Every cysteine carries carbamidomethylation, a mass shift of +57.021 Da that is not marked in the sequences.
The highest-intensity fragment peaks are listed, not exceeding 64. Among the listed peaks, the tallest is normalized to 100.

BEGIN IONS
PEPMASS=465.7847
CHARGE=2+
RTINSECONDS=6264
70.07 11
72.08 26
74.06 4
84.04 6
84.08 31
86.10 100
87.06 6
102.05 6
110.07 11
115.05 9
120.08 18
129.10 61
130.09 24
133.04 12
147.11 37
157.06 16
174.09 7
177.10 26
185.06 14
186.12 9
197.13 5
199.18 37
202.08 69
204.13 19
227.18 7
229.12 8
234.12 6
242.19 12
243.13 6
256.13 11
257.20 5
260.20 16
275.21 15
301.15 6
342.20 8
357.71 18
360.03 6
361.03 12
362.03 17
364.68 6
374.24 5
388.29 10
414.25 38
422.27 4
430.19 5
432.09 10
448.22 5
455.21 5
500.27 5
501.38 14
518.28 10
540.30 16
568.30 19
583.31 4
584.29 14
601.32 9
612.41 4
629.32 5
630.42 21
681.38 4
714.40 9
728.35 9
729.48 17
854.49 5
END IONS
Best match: SNVEILKK (0.99)
PTMs: none | Chemical formula: C41H75N11O13 | Theoretical neutral mass: 929.5546 Da | Error: +0.3 ppm | Bonds covered: 7 of 7 | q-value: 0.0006 | Precursor neutral mass: 929.555 Da
Peak assignments: 147.11 y1, 275.21 y2, 388.29 y3, 501.38 y4, 630.42 y5, 729.48 y6, 422.27 y7^2, 202.08 b2, 301.15 b3, 430.19 b4, 129.10 y1-H2O, 130.09 y1-NH3, 257.20 y2-H2O, 612.41 y5-H2O, 185.06 b2-NH3, 174.09 a2, 342.20 internal VEI, 72.08 V immonium, 84.04 E-H2O immonium, 84.08 K-NH3 immonium, 86.10 L/I immonium, 87.06 N immonium, 102.05 E immonium

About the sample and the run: Conditions of this sample: organism: Helicobacter pylori. For digestion, trypsin was used.